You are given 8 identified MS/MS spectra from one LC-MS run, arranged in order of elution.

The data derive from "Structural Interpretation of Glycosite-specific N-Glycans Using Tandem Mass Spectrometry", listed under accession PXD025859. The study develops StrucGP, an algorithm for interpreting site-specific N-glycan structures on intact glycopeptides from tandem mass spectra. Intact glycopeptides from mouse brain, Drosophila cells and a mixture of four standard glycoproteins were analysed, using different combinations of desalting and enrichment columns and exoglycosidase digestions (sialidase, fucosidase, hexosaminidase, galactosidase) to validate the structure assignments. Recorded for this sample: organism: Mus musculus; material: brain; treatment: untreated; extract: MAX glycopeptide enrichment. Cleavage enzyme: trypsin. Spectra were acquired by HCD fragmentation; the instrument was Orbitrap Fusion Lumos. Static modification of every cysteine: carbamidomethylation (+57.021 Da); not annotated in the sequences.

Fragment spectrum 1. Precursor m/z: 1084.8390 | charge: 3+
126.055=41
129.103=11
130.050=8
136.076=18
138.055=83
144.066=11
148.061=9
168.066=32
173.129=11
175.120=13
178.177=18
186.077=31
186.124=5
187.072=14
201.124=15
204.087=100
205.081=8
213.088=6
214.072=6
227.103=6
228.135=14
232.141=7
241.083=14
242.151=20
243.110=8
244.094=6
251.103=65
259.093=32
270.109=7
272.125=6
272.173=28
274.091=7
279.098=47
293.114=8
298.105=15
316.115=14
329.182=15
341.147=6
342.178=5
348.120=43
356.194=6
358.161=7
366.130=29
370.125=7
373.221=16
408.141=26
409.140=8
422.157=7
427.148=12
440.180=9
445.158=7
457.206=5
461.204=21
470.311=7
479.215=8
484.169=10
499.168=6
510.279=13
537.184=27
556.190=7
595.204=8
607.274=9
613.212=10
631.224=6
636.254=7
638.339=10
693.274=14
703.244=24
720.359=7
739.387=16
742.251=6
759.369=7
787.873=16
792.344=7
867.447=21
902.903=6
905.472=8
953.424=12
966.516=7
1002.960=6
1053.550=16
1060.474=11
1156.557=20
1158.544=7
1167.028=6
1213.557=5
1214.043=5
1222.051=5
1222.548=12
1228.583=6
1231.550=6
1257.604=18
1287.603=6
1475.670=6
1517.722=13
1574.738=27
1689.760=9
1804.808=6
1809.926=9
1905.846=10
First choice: EYSLQIQDVDVTDDGPYTCSVQTQHTPR (prob. 90%)
Formula: C137H210N38O52S
Explained intensity: 15%
Bond coverage: 11 of 27
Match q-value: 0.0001
Order not shown by the fragments: E1-Y2, S3-G15, P16-C19
Peak annotations: 175.12 y1, 272.17 y2, 373.22 y3, 510.28 y4, 638.34 y5, 739.39 y6, 867.45 y7, 966.52 y8, 1053.55 y9, 1574.74 y13, 787.87 y13^2, 293.11 b2, 356.19 y3-NH3, 136.08 immonium Y

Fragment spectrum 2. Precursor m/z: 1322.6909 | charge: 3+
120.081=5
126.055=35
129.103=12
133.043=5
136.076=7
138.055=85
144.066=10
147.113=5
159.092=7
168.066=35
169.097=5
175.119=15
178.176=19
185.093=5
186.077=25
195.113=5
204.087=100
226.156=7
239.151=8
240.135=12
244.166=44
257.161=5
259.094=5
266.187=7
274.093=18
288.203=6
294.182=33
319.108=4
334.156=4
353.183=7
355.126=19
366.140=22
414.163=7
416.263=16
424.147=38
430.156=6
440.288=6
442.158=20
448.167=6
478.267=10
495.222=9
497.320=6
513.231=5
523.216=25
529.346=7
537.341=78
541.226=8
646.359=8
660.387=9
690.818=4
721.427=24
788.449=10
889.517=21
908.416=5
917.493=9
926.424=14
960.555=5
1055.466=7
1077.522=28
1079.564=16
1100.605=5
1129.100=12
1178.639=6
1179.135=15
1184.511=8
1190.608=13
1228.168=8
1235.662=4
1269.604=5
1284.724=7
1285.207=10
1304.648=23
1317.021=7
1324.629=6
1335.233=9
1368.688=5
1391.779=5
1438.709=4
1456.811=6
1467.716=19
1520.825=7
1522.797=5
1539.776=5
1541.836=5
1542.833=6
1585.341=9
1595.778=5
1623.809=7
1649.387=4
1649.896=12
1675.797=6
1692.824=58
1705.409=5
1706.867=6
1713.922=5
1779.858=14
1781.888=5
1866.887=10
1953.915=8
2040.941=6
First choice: [Gln->pyro-Glu]-QDQSVQKEEELTLVVVPRPEGVGTESSTAPAPSPPVPK (prob. 99%)
Formula: C173H281N45O61
Explained intensity: 44%
Bond coverage: 21 of 37
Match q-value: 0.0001
Order not shown by the fragments: Q1-Q3, T12-L13, P17-E25, S26-T28, P30-A31, P32-S33, P35-V36
Peak annotations: 147.11 y1, 244.17 y2, 440.29 y4, 537.34 y5, 721.43 y7, 889.52 y9, 960.56 y10, 1235.66 y13, 1079.56 y22^2, 1129.10 y23^2, 1178.64 y24^2, 1228.17 y25^2, 1335.23 y27^2, 1391.78 y28^2, 1520.83 y30^2, 1585.34 y31^2, 1649.39 y32^2, 355.13 b3, 442.16 b4, 541.23 b5, 926.42 b8, 1055.47 b9, 1184.51 b10, 129.10 y1-H2O, 226.16 y2-H2O, 424.15 b4-H2O, 523.22 b5-H2O, 908.42 b8-H2O, 690.82 b12-H2O^2, 1692.82 b15-NH3, 414.16 a4, 513.23 a5, 1317.02 precursor-NH3^3, 240.14 internal APA, 294.18 internal PPV, 353.18 internal PAPS, 478.27 internal PSPPV, 1179.14 y24^2 M+1, 1649.90 y32^2 M+1

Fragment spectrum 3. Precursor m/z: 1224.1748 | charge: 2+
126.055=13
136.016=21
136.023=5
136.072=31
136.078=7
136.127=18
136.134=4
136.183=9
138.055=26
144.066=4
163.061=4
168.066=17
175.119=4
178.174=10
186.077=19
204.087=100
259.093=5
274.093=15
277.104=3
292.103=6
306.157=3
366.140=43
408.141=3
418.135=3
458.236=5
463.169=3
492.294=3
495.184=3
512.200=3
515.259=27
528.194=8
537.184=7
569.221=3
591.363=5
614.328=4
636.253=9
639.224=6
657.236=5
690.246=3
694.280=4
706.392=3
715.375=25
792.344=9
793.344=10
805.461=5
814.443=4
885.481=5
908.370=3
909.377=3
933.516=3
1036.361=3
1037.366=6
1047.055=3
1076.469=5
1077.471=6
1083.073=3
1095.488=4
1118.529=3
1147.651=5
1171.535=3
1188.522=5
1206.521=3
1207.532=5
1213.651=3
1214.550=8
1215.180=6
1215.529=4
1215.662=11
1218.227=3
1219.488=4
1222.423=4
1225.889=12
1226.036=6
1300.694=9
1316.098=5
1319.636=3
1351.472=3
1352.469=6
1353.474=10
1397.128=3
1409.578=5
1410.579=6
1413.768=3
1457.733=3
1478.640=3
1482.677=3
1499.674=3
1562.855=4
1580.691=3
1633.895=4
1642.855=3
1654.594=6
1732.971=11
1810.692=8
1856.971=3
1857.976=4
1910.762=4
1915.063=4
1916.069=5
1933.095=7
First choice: AVLAHVDVQTLSSQLAVTVGPGER (prob. 99%)
Formula: C106H179N31O35
Explained intensity: 22%
Bond coverage: 16 of 23
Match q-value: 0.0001
Order not shown by the fragments: A1-A4, S13-L15, P21-E23
Peak annotations: 175.12 y1, 458.24 y4, 515.26 y5, 614.33 y6, 715.38 y7, 814.44 y8, 885.48 y9, 1213.65 y12, 1300.69 y13, 1413.77 y14, 1856.97 y18, 1047.06 y20^2, 492.29 b5, 591.36 b6, 706.39 b7, 805.46 b8, 933.52 b9, 1147.65 b11, 1562.86 b15, 1633.90 b16, 1732.97 b17, 1933.10 b19, 1915.06 b19-H2O, 1916.07 b19-NH3, 1215.66 precursor-NH3^2, 1857.98 y18 M+1

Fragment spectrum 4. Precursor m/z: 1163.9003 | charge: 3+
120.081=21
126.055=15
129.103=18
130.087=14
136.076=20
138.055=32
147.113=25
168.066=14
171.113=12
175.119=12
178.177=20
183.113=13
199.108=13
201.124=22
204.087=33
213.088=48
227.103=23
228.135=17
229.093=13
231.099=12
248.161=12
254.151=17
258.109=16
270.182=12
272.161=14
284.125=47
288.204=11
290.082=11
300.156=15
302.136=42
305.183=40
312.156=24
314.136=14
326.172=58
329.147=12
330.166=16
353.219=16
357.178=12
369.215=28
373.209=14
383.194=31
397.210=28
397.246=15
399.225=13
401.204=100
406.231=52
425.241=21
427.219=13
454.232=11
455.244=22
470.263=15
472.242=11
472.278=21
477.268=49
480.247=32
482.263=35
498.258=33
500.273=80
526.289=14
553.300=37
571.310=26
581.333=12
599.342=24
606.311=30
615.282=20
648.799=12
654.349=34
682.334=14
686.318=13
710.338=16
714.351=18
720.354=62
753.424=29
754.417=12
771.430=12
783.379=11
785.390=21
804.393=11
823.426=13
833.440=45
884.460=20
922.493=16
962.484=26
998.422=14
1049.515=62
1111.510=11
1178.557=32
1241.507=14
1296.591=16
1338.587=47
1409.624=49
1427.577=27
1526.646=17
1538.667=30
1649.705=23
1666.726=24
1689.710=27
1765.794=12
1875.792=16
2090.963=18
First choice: VTEAVVATMPEGLTPDLVQEACESELNEATGTK (prob. 99%)
Formula: C146H241N37O57S2
Explained intensity: 71%
Bond coverage: 23 of 32
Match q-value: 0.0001
Order not shown by the fragments: V1-T2, A7-T8, M9-T14, P15-L17
Peak annotations: 147.11 y1, 248.16 y2, 305.18 y3, 406.23 y4, 477.27 y5, 606.31 y6, 720.35 y7, 833.44 y8, 962.48 y9, 1049.52 y10, 1178.56 y11, 1338.59 y12, 1409.62 y13, 1538.67 y14, 1666.73 y15, 1765.79 y16, 2090.96 y19, 201.12 b2, 330.17 b3, 401.20 b4, 500.27 b5, 599.34 b6, 771.43 b8, 129.10 y1-H2O, 130.09 y1-NH3, 1649.71 y15-NH3, 183.11 b2-H2O, 312.16 b3-H2O, 383.19 b4-H2O, 482.26 b5-H2O, 581.33 b6-H2O, 753.42 b8-H2O, 884.46 b9-H2O, 373.21 a4, 472.28 a5, 171.11 internal AV, 199.11 internal TP, 213.09 internal PD, 227.10 internal PE, 228.14 internal VQ, 231.10 internal TE, 254.15 internal VAT-H2O, 258.11 internal QE, 270.18 internal AVV, 272.16 internal VAT, 284.13 internal PEG, 290.08 internal CE, 300.16 internal EAV, 302.14 internal TEA, 314.14 internal TPD, 326.17 internal PDL, 329.15 internal QEA, 357.18 internal VQE, 369.22 internal GLTP, 397.21 internal PEGL, 399.23 internal EAVV, 425.24 internal PDLV, 427.22 internal LTPD, 470.26 internal LVQE, 498.26 internal PEGLT, 553.30 internal PDLVQ

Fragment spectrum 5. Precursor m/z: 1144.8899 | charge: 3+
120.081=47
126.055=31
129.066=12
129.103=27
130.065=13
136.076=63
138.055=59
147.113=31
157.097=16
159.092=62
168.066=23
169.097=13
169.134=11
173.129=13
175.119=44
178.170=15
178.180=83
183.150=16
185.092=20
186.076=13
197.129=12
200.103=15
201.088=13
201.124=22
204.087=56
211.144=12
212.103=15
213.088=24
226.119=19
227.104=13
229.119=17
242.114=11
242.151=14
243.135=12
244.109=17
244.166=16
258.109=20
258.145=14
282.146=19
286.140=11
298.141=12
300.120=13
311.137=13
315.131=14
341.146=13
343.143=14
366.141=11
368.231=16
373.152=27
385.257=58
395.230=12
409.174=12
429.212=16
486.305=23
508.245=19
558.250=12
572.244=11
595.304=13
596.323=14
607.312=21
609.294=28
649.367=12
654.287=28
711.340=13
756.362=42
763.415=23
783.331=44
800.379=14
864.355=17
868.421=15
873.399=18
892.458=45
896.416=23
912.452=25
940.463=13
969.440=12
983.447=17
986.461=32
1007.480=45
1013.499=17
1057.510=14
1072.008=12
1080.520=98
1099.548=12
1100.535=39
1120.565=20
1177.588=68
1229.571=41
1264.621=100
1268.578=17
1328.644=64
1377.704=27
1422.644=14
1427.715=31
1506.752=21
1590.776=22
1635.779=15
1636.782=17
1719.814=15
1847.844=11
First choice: AQQTELEWISSPPSGWEEISGLDENYTPIR (prob. 99%)
Formula: C152H226N38O53
Explained intensity: 41%
Bond coverage: 20 of 29
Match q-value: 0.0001
Order not shown by the fragments: A1-Q2, Q3-T4, L6-E7, P12-W16, P28-I29
Peak annotations: 175.12 y1, 385.26 y3, 486.31 y4, 649.37 y5, 763.42 y6, 892.46 y7, 1007.48 y8, 1120.57 y9, 1177.59 y10, 1264.62 y11, 1377.70 y12, 1506.75 y13, 1635.78 y14, 1080.52 y19^2, 200.10 b2, 429.21 b4, 558.25 b5, 800.38 b7, 986.46 b8, 1099.55 b9, 368.23 y3-NH3, 1072.01 y19-NH3^2, 311.14 b3-NH3, 969.44 b8-NH3, 242.11 internal PSG, 258.15 internal ISG, 282.15 internal SPP, 286.14 internal GLD, 373.15 internal GWE, 654.29 internal PPSGWE, 136.08 immonium Y, 159.09 immonium W, 1636.78 y14 M+1

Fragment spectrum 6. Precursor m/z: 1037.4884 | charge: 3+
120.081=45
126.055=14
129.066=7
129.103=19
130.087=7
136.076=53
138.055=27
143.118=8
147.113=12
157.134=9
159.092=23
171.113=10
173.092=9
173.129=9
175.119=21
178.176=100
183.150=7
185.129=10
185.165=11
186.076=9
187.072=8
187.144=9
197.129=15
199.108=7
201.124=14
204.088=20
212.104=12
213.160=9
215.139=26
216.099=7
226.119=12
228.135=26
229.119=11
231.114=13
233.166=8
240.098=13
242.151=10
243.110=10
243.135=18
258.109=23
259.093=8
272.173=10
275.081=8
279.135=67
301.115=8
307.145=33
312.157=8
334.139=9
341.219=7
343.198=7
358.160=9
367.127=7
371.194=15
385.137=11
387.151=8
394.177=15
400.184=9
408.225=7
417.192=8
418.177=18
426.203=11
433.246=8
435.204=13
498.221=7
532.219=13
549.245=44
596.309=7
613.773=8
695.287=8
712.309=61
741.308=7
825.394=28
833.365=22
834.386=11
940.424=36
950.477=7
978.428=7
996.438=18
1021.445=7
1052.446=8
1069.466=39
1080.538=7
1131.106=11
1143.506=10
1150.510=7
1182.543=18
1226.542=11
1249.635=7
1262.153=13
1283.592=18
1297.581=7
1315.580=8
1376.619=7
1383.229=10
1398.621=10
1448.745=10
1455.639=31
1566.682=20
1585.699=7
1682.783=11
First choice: LEQEFGEYFTAIVQGDTLEDIYNQCK (prob. 99%)
Formula: C138H204N32O48S
Explained intensity: 59%
Bond coverage: 19 of 25
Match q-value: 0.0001
Order not shown by the fragments: L1-E2, E4-E7, T10-A11, V13-Q14
Peak annotations: 147.11 y1, 307.15 y2, 435.20 y3, 549.25 y4, 712.31 y5, 825.39 y6, 940.42 y7, 1069.47 y8, 1182.54 y9, 1283.59 y10, 1398.62 y11, 1455.64 y12, 1682.78 y14, 243.14 b2, 371.19 b3, 833.37 b7, 996.44 b8, 1143.51 b9, 1315.58 b11, 129.10 y1-H2O, 130.09 y1-NH3, 417.19 y3-H2O, 418.18 y3-NH3, 532.22 y4-NH3, 695.29 y5-NH3, 1052.45 y8-NH3, 1566.68 y13-NH3, 978.43 b8-H2O, 1226.54 b10-H2O, 1297.58 b11-H2O, 215.14 a2, 343.20 a3, 157.13 internal AI-CO, 173.09 internal TA, 185.13 internal AI, 185.17 internal IV-CO, 187.07 internal GE, 201.12 internal DI-CO, 213.16 internal IV, 228.14 internal VQ, 229.12 internal DI, 240.10 internal EQ-H2O, 243.11 internal NQ, 258.11 internal EQ, 301.12 internal QGD, 334.14 internal EFG, 341.22 internal IVQ, 358.16 internal LED, 387.15 internal EQE, 400.18 internal VQGD, 433.25 internal FTAI, 120.08 immonium F, 136.08 immonium Y

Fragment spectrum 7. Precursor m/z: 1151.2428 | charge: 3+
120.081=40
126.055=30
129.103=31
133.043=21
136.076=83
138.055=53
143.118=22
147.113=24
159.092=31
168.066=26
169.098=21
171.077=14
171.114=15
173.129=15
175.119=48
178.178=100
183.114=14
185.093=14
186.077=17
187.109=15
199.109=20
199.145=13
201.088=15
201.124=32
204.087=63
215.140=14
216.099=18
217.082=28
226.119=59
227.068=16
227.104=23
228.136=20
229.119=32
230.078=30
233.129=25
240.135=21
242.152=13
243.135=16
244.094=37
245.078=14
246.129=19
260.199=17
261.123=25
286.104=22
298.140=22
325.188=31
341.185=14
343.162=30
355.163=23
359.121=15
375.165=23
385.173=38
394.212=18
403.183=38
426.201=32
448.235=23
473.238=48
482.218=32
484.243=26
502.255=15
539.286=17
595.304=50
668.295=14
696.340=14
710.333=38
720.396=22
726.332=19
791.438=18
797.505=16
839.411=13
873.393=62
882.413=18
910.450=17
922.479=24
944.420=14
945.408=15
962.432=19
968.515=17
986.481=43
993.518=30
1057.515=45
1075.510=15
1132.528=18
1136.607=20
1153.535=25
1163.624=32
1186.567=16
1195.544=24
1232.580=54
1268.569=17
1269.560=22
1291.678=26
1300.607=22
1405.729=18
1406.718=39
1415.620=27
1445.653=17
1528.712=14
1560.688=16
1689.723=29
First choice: EAANADINYIGLDGSIGCLVNGAGLAMATMDIIK (prob. 90%)
Formula: C147H243N39O50S3
Explained intensity: 19%
Bond coverage: 13 of 33
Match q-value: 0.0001
Order not shown by the fragments: E1-A2, A3-Y9, L12-V20, G22-A23, G24-L25, T29-I32
Peak annotations: 147.11 y1, 260.20 y2, 720.40 y6, 791.44 y7, 922.48 y8, 993.52 y9, 1163.62 y11, 1291.68 y13, 1405.73 y14, 201.09 b2, 962.43 b9, 1075.51 b10, 1132.53 b11, 129.10 y1-H2O, 668.30 b7-NH3, 944.42 b9-H2O, 945.41 b9-NH3, 1057.52 b10-H2O, 133.04 immonium C(cam), 136.08 immonium Y

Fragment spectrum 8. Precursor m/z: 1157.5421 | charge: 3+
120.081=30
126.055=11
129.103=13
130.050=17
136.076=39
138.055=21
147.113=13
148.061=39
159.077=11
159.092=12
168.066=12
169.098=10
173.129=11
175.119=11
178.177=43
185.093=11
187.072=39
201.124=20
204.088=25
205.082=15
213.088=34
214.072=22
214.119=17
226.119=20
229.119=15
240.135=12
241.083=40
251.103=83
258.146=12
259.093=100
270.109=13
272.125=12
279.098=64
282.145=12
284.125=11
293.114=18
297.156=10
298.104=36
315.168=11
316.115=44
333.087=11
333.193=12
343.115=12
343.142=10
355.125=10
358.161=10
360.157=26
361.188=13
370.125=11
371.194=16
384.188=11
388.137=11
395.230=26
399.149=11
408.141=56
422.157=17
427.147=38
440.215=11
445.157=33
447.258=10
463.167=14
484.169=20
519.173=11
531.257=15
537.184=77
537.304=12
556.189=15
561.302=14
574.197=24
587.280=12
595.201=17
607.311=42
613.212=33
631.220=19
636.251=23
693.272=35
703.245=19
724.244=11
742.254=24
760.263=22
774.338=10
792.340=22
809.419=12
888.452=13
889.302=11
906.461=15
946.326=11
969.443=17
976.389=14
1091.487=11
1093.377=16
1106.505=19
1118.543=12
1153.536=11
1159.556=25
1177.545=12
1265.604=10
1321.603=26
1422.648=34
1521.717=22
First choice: EEGEEGEEVGLQPRAGKVPPEEGHQSGPEEQR (prob. 90%)
Formula: C143H224N44O57
Explained intensity: 23%
Bond coverage: 8 of 31
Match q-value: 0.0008
Order not shown by the fragments: V9-Q31
Peak annotations: 175.12 y1, 259.09 b2, 316.12 b3, 445.16 b4, 574.20 b5, 631.22 b6, 760.26 b7, 889.30 b8, 1106.51 y10-H2O, 241.08 b2-H2O, 298.10 b3-H2O, 427.15 b4-H2O, 556.19 b5-H2O, 613.21 b6-H2O, 742.25 b7-H2O, 284.13 internal GPE, 358.16 internal EEV